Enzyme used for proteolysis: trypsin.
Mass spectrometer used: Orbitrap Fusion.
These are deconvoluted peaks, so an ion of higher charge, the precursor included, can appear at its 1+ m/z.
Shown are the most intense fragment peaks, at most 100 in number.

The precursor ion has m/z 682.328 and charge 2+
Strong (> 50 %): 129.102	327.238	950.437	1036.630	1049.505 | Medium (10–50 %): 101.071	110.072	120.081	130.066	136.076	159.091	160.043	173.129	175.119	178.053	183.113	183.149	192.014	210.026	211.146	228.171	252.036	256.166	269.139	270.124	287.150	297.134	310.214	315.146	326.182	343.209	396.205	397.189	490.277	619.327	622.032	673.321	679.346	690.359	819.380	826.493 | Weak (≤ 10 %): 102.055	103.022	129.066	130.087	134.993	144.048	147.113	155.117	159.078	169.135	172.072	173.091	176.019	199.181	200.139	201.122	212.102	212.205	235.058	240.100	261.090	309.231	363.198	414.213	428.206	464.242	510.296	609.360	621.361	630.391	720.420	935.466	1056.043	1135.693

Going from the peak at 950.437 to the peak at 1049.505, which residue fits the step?
Gap: 99.068 | Match: valine (V) | Residue mass: 99.068

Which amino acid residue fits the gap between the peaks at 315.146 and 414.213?
The match is valine (V): gap 99.067, residue mass 99.068.

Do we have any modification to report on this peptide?
No, none.

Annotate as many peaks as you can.
y1 +R at 175.119, y3 +PA at 343.209, y4 +F at 490.277, y5 +E at 619.327, y6 +A at 690.359, y8 +ME at 950.437, y9 +V at 1049.505, b2 +QW at 315.146, b3 +V at 414.213, y3-NH3 at 326.182, b2-H2O at 297.134, b3-H2O at 396.205, b3-NH3 at 397.189, a1 at 101.071, a2 at 287.150, p-H2O++ at 673.321, immonium E at 102.055, immonium F at 120.081, immonium W at 159.091

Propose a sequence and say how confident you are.
QWVMEAEFPAR (very strong)

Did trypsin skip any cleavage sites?
Missed sites: 0.

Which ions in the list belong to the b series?
b2 and b3.

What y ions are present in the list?
y1, y3, y4, y5, y6, y8 and y9.

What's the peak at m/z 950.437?
It is y8 at m/z 950.437: the last 8 residues (MEAEFPAR), charge 1+.